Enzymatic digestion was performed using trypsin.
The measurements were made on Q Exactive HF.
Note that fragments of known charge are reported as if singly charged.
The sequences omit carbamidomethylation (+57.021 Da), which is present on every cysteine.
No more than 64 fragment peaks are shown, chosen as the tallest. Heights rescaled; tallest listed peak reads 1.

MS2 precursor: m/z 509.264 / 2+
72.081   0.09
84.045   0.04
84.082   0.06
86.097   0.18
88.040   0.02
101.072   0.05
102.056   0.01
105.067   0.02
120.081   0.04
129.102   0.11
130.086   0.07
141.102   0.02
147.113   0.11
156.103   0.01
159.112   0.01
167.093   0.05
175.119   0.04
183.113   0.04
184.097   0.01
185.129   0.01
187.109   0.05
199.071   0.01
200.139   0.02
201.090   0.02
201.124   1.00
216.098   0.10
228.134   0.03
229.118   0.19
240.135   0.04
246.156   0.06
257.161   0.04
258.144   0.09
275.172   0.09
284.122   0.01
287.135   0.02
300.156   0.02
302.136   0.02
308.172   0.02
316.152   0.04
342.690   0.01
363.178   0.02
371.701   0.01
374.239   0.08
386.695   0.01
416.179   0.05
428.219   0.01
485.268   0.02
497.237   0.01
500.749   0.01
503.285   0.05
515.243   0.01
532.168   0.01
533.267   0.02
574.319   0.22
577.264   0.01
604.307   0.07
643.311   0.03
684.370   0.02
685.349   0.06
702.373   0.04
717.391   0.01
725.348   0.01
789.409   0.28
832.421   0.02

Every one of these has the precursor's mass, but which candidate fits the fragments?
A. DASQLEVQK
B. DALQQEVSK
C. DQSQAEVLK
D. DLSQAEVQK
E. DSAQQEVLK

Best fit: D
The counts of b and y ions that match are 5 for A, 3 for B, 1 for C, 10 for D and 1 for E.

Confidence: 99%
Annotation: {"immonium V": 72.081, "immonium E-H2O": 84.045, "immonium K-NH3": 84.082, "immonium L/I": 86.097, "a1": 88.040, "immonium Q": 101.072, "immonium E": 102.056, "y1-H2O": 129.102, "y1-NH3": 130.086, "y1": 147.113, "VQ-CO internal": 200.139, "a2": 201.124, "SQ internal": 216.098, "VQ internal": 228.134, "b2": 229.118, "y2-H2O": 257.161, "y2-NH3": 258.144, "y2": 275.172, "SQA internal": 287.135, "AEV internal": 300.156, "b3": 316.152, "y6-H2O 2+": 342.690, "y3": 374.239, "y7-NH3 2+": 386.695, "SQAE internal": 416.179, "y4-H2O": 485.268, "b5-H2O": 497.237, "prec-NH3 2+": 500.749, "y4": 503.285, "b5": 515.243, "y5": 574.319, "y6-H2O": 684.370, "y6-NH3": 685.349, "y6": 702.373, "b7-H2O": 725.348, "y7": 789.409}